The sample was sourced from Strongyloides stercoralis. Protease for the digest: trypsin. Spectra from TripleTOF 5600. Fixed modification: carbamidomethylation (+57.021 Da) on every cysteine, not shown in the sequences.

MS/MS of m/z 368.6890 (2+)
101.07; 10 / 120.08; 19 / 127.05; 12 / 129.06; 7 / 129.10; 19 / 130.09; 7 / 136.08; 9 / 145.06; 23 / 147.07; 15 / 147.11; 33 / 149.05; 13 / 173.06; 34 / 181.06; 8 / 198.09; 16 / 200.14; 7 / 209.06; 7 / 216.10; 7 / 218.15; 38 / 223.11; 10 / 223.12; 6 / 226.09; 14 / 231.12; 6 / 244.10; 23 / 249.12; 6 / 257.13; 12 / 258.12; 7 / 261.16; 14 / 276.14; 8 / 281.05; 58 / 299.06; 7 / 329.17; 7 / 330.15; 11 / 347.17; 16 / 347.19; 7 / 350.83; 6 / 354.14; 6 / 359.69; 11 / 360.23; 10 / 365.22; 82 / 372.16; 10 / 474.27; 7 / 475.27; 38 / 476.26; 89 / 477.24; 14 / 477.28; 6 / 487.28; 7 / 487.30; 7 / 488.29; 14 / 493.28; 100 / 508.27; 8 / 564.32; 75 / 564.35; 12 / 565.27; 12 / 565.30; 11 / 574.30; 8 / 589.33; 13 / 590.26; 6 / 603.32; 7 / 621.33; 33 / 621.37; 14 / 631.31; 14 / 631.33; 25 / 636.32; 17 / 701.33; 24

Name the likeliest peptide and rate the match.
DGAQFAK
Conf.: firm, 99%

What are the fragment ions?
147.11 [y1]; 218.15 [y2]; 365.22 [y3]; 493.28 [y4]; 564.32 [y5]; 621.33 [y6]; 173.06 [b2]; 244.10 [b3]; 372.16 [b4]; 590.26 [b6]; 129.10 [y1-H2O]; 130.09 [y1-NH3]; 475.27 [y4-H2O]; 476.26 [y4-NH3]; 226.09 [b3-H2O]; 354.14 [b4-H2O]; 145.06 [a2]; 216.10 [a3]; 359.69 [precursor-H2O++]; 257.13 [internal GAQ]; 276.14 [internal QF]; 347.17 [internal AQF]; 101.07 [imm. Q]; 120.08 [imm. F]

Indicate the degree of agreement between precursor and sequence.
Against the calculated m/z of 368.6849, the error is +11.2 ppm.

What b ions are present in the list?
b2, b3, b4 and b6.

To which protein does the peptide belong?
Fructose-bisphosphate aldolase (A0A0K0DWR6), residues 141 to 147.

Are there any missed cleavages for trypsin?
Count: 0.